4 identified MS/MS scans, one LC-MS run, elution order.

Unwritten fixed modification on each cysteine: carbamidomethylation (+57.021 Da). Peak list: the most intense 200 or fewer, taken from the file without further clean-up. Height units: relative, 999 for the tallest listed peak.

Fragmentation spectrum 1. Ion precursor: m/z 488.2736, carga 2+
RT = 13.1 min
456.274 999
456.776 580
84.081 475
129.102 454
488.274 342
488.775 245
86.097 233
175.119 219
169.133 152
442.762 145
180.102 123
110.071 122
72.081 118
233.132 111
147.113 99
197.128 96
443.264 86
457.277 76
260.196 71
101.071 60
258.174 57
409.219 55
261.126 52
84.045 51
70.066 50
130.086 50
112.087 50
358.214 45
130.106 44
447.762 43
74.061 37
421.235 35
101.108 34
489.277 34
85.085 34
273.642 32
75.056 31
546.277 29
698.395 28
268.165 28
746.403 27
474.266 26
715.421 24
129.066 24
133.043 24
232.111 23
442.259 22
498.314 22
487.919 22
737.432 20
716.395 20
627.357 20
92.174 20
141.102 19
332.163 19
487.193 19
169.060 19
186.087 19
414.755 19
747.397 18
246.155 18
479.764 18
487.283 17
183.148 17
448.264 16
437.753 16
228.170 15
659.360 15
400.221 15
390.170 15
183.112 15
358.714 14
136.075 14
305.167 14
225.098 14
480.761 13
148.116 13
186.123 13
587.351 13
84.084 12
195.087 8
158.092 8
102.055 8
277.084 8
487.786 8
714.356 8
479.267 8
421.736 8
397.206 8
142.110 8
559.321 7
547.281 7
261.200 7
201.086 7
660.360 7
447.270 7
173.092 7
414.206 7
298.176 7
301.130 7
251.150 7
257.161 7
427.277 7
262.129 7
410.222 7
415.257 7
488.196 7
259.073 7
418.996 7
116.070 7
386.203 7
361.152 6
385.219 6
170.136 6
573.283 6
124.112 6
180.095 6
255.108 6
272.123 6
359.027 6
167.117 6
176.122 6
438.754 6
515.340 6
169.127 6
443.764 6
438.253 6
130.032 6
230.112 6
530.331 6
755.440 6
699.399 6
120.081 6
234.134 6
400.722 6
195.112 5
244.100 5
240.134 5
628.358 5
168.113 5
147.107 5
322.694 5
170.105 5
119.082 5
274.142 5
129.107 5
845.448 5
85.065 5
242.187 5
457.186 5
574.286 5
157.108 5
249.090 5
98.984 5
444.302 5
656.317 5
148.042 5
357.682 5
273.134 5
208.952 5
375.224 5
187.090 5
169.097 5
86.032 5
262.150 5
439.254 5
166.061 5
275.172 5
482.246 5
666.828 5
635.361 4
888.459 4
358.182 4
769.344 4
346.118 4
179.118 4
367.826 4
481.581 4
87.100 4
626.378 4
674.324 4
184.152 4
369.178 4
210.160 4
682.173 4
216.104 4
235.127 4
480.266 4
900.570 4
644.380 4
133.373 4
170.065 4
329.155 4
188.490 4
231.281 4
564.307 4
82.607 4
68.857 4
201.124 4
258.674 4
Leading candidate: M(ox)LAEAIRR
Confidence in the match: 99%
Close rivals: nothing close
Formula: C40H74N14O12S
Source protein: Ribose-phosphate pyrophosphokinase (prs, B6EHH1)
Protein's organism: Aliivibrio salmonicida
Observed mass: 974.533 Da
Peak annotations: imm E-H2O 84.045; imm L/I 86.097; imm L/I M+1 87.100; imm E 102.055; imm R-NH3 112.087; y1-H2O 157.108; y1-NH3 158.092; y1 175.119; y1 M+1 176.122; b2-CH4SO 197.128; a2 233.132; a2 M+1 234.134; y4^2 258.174; y4^2 M+1 258.674; b2 261.126; b2 M+1 262.129; b3-CH4SO 268.165; y5^2 322.694; b3 332.163; y6^2 358.214; y6^2 M+1 358.714; b4-CH4SO 397.206; y7^2 414.755; y7^2 M+1 415.257; y3-NH3 427.277; y3 444.302; precursor-CH4SO^2 456.274; precursor-CH4SO^2 M+1 456.776; precursor-CH4SO^2 M+2 457.277; precursor-H2O^2 479.267; precursor-NH3^2 479.764; precursor-NH3^2 M+1 480.266; precursor^2 488.274; precursor^2 M+1 488.775; precursor^2 M+2 489.277; y4-NH3 498.314; y4 515.340; y5-H2O 626.378; y5-NH3 627.357; y5-NH3 M+1 628.358; y5 644.380; y6-NH3 698.395; y6-NH3 M+1 699.399; y6 715.421; b7-CH4SO 737.432
Probably co-isolated: LM(ox)EIAQQK [z=2] - y1 147.113; y2 275.172; b3 390.170; y4 474.266; b5 574.286; y5 587.351; y6 716.395

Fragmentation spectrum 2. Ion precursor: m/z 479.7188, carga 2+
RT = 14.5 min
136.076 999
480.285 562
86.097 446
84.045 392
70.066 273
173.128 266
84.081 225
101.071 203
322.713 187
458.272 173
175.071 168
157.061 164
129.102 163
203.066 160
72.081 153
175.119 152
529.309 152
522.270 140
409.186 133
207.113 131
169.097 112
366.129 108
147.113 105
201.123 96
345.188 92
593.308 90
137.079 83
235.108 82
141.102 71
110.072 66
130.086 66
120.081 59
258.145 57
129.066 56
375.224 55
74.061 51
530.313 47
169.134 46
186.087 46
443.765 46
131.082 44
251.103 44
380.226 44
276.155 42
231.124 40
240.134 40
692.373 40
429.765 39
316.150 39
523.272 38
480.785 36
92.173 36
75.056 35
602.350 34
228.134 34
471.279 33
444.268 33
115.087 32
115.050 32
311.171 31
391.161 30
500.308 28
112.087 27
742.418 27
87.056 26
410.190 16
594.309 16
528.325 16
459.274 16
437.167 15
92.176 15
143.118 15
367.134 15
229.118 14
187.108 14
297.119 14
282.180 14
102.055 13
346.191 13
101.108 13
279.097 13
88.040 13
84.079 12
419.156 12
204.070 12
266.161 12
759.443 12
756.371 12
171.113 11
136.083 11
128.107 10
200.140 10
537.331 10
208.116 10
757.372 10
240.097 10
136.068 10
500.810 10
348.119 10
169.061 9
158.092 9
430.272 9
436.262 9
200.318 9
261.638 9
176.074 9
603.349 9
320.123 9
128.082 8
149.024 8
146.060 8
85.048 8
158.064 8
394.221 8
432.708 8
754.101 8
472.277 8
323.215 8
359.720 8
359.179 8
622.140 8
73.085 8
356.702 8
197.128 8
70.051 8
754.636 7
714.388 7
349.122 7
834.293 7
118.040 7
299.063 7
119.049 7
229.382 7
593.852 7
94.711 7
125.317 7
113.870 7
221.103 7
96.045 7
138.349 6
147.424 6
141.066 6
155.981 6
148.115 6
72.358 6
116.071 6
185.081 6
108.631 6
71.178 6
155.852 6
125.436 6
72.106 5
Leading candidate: SDYAISM(ox)R
Confidence in the match: 99%
Close rivals: nothing close
Formula: C39H63N11O15S
Source protein: Nucleoside diphosphate kinase (ndk, B6EGY3)
Protein's organism: Aliivibrio salmonicida
Observed mass: 957.423 Da
Peak annotations: imm L/I 86.097; imm D 88.040; imm R-NH3 112.087; imm Y 136.076; imm Y M+1 137.079; y1-NH3 158.092; a2 175.071; y1 175.119; a2 M+1 176.074; b2 203.066; b2 M+1 204.070; y4^2 261.638; y3-CH4SO 345.188; y3-CH4SO M+1 346.191; b3-H2O 348.119; b3 366.129; b3 M+1 367.134; y3 409.186; y3 M+1 410.190; b4-H2O 419.156; b4 437.167; y4-CH4SO 458.272; y4-CH4SO M+1 459.274; y4 522.270; y4 M+1 523.272; y5-CH4SO 529.309; y5-CH4SO M+1 530.313; y5 593.308; y5 M+1 594.309; y6-CH4SO 692.373; y6 756.371; y6 M+1 757.372

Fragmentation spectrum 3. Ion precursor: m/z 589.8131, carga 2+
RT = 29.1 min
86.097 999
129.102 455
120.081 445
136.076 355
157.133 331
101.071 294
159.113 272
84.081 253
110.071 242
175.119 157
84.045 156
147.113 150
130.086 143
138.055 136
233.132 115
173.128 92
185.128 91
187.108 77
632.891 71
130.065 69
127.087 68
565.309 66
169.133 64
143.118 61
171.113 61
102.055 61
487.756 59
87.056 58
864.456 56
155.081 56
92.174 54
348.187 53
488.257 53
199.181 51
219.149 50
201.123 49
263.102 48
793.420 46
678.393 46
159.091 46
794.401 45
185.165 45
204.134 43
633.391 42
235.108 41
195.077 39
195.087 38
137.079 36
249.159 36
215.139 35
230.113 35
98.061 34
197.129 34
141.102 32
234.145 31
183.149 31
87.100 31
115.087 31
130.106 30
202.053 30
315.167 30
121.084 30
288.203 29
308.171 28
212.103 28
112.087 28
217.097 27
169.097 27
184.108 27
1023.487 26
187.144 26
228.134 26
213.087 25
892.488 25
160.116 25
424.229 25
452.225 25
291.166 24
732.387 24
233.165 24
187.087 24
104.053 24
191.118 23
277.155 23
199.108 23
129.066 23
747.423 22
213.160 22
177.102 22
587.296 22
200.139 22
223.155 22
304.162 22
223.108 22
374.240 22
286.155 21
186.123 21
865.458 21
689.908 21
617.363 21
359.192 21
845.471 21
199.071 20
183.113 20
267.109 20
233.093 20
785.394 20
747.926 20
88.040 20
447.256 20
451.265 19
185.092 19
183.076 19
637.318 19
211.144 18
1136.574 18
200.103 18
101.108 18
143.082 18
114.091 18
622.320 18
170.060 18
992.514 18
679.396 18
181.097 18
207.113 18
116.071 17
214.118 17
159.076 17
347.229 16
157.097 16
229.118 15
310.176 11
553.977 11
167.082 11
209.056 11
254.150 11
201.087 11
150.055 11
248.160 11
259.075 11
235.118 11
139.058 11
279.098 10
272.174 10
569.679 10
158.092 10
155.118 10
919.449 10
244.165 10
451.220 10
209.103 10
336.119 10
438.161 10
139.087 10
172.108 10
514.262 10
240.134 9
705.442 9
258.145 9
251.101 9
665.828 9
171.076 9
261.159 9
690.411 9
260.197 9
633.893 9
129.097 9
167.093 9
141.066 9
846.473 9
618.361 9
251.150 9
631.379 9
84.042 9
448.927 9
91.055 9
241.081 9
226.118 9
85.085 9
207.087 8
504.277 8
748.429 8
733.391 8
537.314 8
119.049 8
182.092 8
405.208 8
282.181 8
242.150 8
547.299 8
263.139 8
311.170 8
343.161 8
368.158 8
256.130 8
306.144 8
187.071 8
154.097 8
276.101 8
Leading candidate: SVQADLNYLR
Confidence in the match: 99%
Close rivals: nothing close
Formula: C51H83N15O17
Source protein: Cobyric acid synthase (cobQ, B6ES52)
Protein's organism: Aliivibrio salmonicida
Observed mass: 1177.612 Da
Peak annotations: imm Q-NH3 84.045; imm L/I 86.097; imm N 87.056; imm L/I M+1 87.100; imm D 88.040; imm Q 101.071; imm R-NH3 112.087; imm Y 136.076; imm Y M+1 137.079; y1-NH3 158.092; a2 159.113; a2 M+1 160.116; b2-H2O 169.097; y1 175.119; b2 187.108; y2 288.203; b3 315.167; internal-DLN 343.161; y3 451.265; y8-H2O^2 487.756; y8-H2O^2 M+1 488.257; y4-H2O 547.299; y4 565.309; y5 678.393; y5 M+1 679.396; y6 793.420; y7 864.456; y7 M+1 865.458; y8 992.514

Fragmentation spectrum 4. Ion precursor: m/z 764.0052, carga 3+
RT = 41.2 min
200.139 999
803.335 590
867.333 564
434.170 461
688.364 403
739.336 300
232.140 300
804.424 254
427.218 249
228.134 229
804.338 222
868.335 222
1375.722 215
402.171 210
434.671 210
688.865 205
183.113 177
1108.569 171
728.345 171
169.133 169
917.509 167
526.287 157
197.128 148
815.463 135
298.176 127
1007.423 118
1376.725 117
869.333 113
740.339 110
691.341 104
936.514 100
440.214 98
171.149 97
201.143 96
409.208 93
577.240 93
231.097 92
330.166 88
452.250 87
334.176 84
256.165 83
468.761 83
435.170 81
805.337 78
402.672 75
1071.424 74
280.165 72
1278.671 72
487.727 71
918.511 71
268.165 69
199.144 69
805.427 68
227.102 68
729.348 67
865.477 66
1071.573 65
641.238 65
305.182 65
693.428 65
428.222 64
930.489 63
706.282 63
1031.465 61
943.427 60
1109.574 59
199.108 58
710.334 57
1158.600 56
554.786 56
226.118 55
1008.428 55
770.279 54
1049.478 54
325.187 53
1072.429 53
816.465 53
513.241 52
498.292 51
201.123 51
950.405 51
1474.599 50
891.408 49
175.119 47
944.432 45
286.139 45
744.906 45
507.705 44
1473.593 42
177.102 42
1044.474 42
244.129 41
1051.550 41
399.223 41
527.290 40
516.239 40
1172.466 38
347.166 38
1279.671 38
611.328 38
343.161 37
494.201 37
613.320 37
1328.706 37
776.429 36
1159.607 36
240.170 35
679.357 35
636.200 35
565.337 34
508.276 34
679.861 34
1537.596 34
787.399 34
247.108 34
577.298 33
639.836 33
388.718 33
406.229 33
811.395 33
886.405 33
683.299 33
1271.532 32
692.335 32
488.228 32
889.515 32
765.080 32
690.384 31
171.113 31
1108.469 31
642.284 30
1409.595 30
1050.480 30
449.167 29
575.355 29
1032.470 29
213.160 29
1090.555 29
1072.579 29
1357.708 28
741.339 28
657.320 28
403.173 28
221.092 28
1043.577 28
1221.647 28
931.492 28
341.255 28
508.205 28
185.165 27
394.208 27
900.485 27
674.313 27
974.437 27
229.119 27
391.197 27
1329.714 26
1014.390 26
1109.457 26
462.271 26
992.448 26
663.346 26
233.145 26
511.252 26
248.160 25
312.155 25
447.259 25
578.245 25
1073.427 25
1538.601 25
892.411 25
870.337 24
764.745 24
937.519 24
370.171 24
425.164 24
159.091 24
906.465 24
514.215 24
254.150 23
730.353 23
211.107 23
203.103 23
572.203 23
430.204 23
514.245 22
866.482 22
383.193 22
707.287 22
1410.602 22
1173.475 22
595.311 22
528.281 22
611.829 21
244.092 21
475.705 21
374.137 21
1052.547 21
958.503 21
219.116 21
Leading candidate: NIPVTEVSDYTGFPEM(ox)M(ox)DGR
Confidence in the match: 99%
Close rivals: nothing close
Formula: C97H148N24O36S2
Source protein: Bifunctional purine biosynthesis protein PurH (purH, B6ENA8)
Protein's organism: Aliivibrio salmonicida
Observed mass: 2288.994 Da
Peak annotations: y1 175.119; a2 200.139; a2 M+1 201.143; b2-NH3 211.107; b2 228.134; y2 232.140; y2 M+1 233.145; internal-PVT-H2O 280.165; internal-PVT 298.176; internal-VTE-H2O 312.155; b3 325.187; internal-VTE 330.166; y3 347.166; internal-PEM(ox) 374.137; y7-CH4SO^2 402.171; y7-CH4SO^2 M+1 402.672; y7-CH4SO^2 M+2 403.173; y7-H2O^2 425.164; internal-PVTE 427.218; internal-PVTE M+1 428.222; y4-CH4SO 430.204; y7^2 434.170; y7^2 M+1 434.671; y7^2 M+2 435.170; y8-CH4SO^2 475.705; y4 494.201; y8^2 507.705; y8^2 M+1 508.205; b5-NH3 508.276; internal-PVTEV 526.287; internal-PVTEV M+1 527.290; y5-CH4SO 577.240; y5-CH4SO M+1 578.245; internal-PVTEVS 613.320; internal-PEM(ox)M(ox)D 636.200; y5 641.238; y6-CH4SO 706.282; y6-CH4SO M+1 707.287; y6 770.279; y7-CH4SO 803.335; y7-CH4SO M+1 804.338; y7-CH4SO M+2 805.337; y7 867.333; y7 M+1 868.335; y7 M+2 869.333; y7 M+3 870.337; y8-CH4SO 950.405; y9-CH4SO 1007.423; y9-CH4SO M+1 1008.428; y9 1071.424; y9 M+1 1072.429; y9 M+2 1073.427; y10-CH4SO 1108.469; y10 1172.466; y10 M+1 1173.475; y11-CH4SO 1271.532; y13-CH4SO 1473.593; y13-CH4SO M+1 1474.599; y13 1537.596; y13 M+1 1538.601
Probably co-isolated: LNDKGYIIPGLGDAGDKIFGTK [z=3] - y2 248.160; y3 305.182; b3 343.161; y4 452.250; b5 528.281; y5 565.337; b6 691.341; y6 693.428; b7 804.424; y8 865.477; b8 917.509; y9 936.514; y11 1108.569; y12 1221.647; y13 1278.671; y14 1375.722

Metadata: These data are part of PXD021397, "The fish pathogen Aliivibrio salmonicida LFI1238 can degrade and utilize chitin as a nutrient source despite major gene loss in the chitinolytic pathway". Source species: Aliivibrio salmonicida LFI1238. The sample: strain: LFI1238; medium: minimal medium with 1% beta-chitin as sole carbon source; time: mid-exponential phase. The enzyme used for digestion was trypsin. Recorded with HCD fragmentation (instrument: Q Exactive).